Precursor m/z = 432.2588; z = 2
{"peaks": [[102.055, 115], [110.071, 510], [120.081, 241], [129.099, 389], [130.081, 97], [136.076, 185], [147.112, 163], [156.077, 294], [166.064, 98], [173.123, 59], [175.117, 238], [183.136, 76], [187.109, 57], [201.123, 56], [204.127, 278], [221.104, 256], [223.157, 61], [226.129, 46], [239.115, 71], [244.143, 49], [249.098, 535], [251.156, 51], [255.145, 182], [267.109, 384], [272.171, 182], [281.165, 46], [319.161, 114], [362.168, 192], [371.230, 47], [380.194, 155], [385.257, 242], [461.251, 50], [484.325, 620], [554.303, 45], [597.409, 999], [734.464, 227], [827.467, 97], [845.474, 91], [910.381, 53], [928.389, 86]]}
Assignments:
| m/z | ion |
|---|---|
| 175.117 | y1 |
| 272.171 | y2 |
| 385.257 | y3 |
| 484.325 | y4 |
| 597.409 | y5 |
| 734.464 | y6 |
| 267.109 | b2 |
| 380.194 | b3 |
| 255.145 | y2-NH3 |
| 249.098 | b2-H2O |
| 461.251 | b4-H2O |
| 102.055 | a1 |
| 239.115 | a2 |
| 110.071 | Imm-H |
Peptide matches:
- EHLVLPR, probability 0.99
Error: +0.6 ppm
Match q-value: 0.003
Precursor neutral mass: 862.503 Da
Order taken from the database: none

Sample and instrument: Proteolytic enzyme: trypsin.